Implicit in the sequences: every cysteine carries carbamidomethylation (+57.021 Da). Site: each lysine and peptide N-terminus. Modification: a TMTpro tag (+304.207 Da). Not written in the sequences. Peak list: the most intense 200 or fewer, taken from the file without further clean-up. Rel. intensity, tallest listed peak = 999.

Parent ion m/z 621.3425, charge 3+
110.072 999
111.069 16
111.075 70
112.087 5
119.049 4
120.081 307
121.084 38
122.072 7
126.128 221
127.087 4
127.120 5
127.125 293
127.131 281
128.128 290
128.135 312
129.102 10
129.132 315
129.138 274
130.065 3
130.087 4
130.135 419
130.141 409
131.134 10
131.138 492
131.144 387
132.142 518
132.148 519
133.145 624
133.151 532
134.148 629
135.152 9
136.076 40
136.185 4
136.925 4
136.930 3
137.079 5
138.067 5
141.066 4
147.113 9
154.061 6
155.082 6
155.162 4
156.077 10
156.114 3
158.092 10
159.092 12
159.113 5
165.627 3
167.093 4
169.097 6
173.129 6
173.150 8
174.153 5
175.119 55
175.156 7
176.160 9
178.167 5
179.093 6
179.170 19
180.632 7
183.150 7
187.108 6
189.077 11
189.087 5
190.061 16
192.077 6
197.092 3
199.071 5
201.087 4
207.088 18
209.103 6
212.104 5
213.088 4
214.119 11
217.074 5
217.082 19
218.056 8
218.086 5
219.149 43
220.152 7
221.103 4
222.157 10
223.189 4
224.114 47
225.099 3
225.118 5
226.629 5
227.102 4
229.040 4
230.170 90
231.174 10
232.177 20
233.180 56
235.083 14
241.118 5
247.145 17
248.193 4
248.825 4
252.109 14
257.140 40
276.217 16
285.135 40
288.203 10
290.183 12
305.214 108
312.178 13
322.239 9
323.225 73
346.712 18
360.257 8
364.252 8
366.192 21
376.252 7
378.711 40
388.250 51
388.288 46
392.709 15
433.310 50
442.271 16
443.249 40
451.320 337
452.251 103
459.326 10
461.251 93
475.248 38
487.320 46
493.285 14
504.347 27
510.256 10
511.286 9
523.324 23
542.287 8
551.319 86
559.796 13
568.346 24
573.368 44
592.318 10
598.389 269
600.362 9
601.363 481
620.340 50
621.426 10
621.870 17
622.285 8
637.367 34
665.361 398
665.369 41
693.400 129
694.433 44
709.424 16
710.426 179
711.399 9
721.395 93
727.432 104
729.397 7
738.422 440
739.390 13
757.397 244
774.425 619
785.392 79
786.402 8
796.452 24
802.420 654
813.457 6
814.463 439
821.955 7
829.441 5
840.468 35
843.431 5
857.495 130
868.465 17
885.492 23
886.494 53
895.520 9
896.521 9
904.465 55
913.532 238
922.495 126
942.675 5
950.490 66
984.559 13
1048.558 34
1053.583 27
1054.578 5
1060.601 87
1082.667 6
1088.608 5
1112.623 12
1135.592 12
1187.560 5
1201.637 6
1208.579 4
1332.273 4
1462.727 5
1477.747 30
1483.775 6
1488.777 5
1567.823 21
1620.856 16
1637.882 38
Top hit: M[+15.9949]VNHFVSEFK
ID confidence: 99%
Error: +0.2 ppm
Explained intensity: 82%
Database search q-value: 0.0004
Species: Python bivittatus
Precursor neutral mass: 1861.006 Da
Order not fixed by the main ion series: none
Identified fragments: immonium H at 110.072; immonium H iso1 at 111.075; immonium F at 120.081; immonium F iso1 at 121.084; reporter ion at 126.128; reporter ion at 127.120; reporter ion at 127.125; reporter ion at 127.131; reporter ion at 128.128; reporter ion at 128.135; reporter ion at 129.132; reporter ion at 129.138; reporter ion at 130.135; reporter ion at 130.141; reporter ion at 131.134; reporter ion at 131.138; reporter ion at 131.144; reporter ion at 132.142; reporter ion at 132.148; reporter ion at 133.145; reporter ion at 133.151; reporter ion at 134.148; reporter ion at 135.152; VS-CO internal at 159.113; VS-H2O internal at 169.097; VS internal at 187.108; SE-CO internal at 189.087; SE-H2O internal at 199.071; VN internal at 214.119; SE internal at 217.082; SE internal iso1 at 218.086; FV-CO internal at 219.149; FV-CO internal iso1 at 220.152; NH-CO internal at 224.114; NH-CO internal iso1 at 225.118; FV internal at 247.145; NH internal at 252.109; HF-CO internal at 257.140; HF internal at 285.135; intact tag at 305.214; b4-H2O++ at 392.709; y1-H2O at 433.310; y1 at 451.320; b1 at 452.251; b5++ at 475.248; b2-CH4SO at 487.320; a2 at 523.324; b2 at 551.319; y2 at 598.389; b3-CH4SO at 601.363; a3 at 637.367; b3 at 665.361; y3-H2O at 709.424; y3 at 727.432; b4-CH4SO at 738.422; a4 at 774.425; b4-NH3 at 785.392; b4-NH3 iso1 at 786.402; y4-H2O at 796.452; b4 at 802.420; y4 at 814.463; b5-CH4SO at 885.492; y5-H2O at 895.520; y5-H2O iso1 at 896.521; y5 at 913.532; b6-CH4SO at 984.559; b6 at 1048.558; y6 at 1060.601; b7 at 1135.592

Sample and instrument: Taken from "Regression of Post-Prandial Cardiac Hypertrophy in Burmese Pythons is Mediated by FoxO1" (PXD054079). The sample derives from Python bivittatus. The study asks how post-prandial cardiac hypertrophy in Burmese pythons regresses during fasting after a meal. Python ventricular tissue from several feeding timepoints (2 pythons per timepoint, 2 preparations per ventricle) was profiled by TMT-based proteomics alongside transcriptomics, and FoxO1 function was tested in cultured cardiomyocytes treated with post-fed python plasma. Conditions of this sample: material: heart ventricle tissue; mixed: pooled feeding timepoints (TMT multiplex). Proteins were cut into peptides with trypsin. Instrument | Q Exactive HF-X. Note that fragments of known charge are reported as if singly charged.